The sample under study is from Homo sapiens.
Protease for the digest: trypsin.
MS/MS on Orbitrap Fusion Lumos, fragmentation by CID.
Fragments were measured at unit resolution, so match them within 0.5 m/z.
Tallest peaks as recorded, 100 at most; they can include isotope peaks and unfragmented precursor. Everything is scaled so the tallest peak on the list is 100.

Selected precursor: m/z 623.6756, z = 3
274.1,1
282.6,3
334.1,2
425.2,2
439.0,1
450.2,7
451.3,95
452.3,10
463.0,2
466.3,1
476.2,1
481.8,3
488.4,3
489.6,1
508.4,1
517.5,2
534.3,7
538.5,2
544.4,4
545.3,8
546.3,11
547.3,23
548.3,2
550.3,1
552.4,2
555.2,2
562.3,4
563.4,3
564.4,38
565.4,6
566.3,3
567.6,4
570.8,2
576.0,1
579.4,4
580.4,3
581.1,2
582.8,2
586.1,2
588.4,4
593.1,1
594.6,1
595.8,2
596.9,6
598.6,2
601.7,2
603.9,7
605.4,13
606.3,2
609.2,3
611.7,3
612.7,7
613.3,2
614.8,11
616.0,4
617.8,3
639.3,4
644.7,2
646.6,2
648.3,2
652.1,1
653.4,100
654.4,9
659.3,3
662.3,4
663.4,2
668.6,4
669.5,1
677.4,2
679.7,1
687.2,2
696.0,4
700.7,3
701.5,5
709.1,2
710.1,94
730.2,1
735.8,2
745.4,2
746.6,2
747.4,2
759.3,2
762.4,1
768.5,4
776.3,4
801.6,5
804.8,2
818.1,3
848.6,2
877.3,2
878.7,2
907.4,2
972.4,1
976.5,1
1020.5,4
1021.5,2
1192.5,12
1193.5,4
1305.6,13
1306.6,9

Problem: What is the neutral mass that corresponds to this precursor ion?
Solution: 1868.005 Da, the result of (m/z minus 1.00728) times 3.

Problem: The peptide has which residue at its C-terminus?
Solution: K = lysine.

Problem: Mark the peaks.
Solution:
451.3 → y1
564.4 → y2
282.6 → y2(2+)
677.4 → y3
481.8 → y6(2+)
547.3 → y7(2+)
668.6 → y9(2+)
768.5 → y11(2+)
818.1 → y12(2+)
334.1 → b3
534.3 → b5
648.3 → b6
776.3 → b7
1020.5 → b9
1192.5 → b11
596.9 → b11(2+)
1305.6 → b12
653.4 → b12(2+)
710.1 → b13(2+)
546.3 → y2-18
452.3 → y1 M+1
565.4 → y2 M+1
1021.5 → b9 M+1
1193.5 → b11 M+1
1306.6 → b12 M+1

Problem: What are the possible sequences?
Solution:
1. AYVEANQMLGDLIK[TMTpro]: 99%

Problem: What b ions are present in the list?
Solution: b3, b5, b6, b7, b9, b11, b12 and b13.

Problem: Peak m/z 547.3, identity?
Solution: m/z 547.3 is due to y7(2+), that is, the last 7 residues (MLGDLIK), charge 2+.